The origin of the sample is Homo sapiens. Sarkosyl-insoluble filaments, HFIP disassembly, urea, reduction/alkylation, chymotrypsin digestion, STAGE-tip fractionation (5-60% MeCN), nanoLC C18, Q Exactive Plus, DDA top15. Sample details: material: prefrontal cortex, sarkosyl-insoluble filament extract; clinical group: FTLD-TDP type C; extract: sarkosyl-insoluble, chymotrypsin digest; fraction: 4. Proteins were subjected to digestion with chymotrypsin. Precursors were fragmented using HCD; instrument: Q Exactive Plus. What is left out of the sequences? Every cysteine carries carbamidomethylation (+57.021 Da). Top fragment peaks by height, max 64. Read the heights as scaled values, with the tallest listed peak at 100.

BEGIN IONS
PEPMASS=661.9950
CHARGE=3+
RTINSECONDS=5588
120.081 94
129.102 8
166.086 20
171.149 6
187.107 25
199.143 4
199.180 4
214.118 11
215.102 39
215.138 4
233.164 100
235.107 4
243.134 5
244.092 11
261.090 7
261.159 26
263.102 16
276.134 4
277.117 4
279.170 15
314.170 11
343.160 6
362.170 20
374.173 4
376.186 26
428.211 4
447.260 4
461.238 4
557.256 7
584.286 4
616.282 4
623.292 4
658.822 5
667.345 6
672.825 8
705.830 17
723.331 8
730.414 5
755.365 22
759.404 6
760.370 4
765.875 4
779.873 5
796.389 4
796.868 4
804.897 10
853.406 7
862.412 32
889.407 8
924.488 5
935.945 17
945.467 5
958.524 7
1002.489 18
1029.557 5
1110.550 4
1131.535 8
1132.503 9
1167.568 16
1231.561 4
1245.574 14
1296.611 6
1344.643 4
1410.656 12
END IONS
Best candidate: IFDVVNEGGEKEKMELF - 99%
Modified residues: none | Calculated mass: 1982.9659 Da | Error: -1.4 ppm | Share of listed intensity explained: 79% | Bonds covered: 13 of 16 | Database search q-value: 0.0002 | Stretches of unproven order: G9-E10, K13-E15
Fragment assignments: 233.164 (a2), 120.081 (immonium F), 215.102 (int(DV)), 862.412 (y15^2+), 376.186 (b3), 261.159 (b2), 187.107 (int(DV-CO)), 755.365 (y13^2+), 166.086 (y1), 362.170 (int(FDV)), 935.945 (y16^2+), 705.830 (y12^2+), 263.102 (int(FD)), 1167.568 (y10), 279.170 (y2), 1410.656 (y12), 314.170 (int(DVV)), 214.118 (int(VN)), 244.092 (int(NE)), 804.897 (y14^2+), 261.090 (int(ME)), 853.406 (b15^2+), 667.345 (y5), 1296.611 (y11), 343.160 (int(VNE)), 171.149 (int(VV-CO)), 924.488 (y7), 243.134 (int(EL)), 779.873 (b14-H2O^2+), 374.173 (int(MEL)), 199.143 (int(VV)), 235.107 (int(FD-CO)), 796.389 (y6), 584.286 (y10^2+), 428.211 (int(DVVN)), 215.138 (int(EL-CO)), 1110.550 (y9), 461.238 (int(FDVV))